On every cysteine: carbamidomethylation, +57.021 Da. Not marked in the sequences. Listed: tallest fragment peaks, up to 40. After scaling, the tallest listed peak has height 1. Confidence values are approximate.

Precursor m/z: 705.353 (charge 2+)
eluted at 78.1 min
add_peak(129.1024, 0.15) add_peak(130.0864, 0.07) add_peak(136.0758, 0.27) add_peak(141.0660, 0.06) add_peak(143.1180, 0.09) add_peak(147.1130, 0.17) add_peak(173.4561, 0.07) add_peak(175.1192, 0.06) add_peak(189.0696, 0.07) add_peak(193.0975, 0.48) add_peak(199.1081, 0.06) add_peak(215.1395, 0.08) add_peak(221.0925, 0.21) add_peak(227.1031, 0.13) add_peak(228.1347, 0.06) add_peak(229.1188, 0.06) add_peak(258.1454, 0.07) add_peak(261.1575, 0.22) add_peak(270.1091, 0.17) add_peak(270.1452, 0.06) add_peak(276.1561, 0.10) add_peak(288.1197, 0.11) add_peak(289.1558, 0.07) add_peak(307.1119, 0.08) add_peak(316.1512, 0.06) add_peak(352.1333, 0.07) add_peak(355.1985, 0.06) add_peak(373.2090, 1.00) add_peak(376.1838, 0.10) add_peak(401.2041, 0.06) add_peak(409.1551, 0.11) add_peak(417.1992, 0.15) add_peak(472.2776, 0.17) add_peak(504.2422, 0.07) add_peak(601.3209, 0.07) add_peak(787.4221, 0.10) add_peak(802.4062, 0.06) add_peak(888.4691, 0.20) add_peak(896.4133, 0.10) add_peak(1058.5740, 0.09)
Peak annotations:
y1+ +K 147.1130
y2+ +E 276.1561
y3+ +P 373.2090
y4+ +V 472.2776
y5+ +E 601.3209
y7+ +SV 787.4221
y8+ +T 888.4691
y10+ +GI 1058.5740
b2+ +GY 221.0925
b3+ +M 352.1333
b4+ +G 409.1551
y1-H2O+ 129.1024
y1-NH3+ 130.0864
y2-H2O+ 258.1454
y3-H2O+ 355.1985
a2+ 193.0975
int MG 189.0696
int PE-CO 199.1081
int IT 215.1395
int PE 227.1031
int VE 229.1188
int SVE 316.1512
int TSVE 417.1992
imm. Y 136.0758
Sequences that fit:
1. GYMGITSVEVPEK: confident, 99%
Modifications: none | Monoisotopic mass: 1408.6908 Da | Explained intensity: 74% | Cleavages seen: 10 of 12 | Protein's organism: Fusobacterium nucleatum | Residues whose order the peaks leave open: G1-Y2, S7-V8

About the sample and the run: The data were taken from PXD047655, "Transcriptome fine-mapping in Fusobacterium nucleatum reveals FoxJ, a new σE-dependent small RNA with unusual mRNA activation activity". Organism of origin: Fusobacterium nucleatum subsp. nucleatum ATCC 23726. Conditions of this sample: strain: ATCC 23726; material: cells; genome: NZ_CP028109.1. Enzyme: trypsin. Instrument: Orbitrap Fusion; fragmentation: HCD.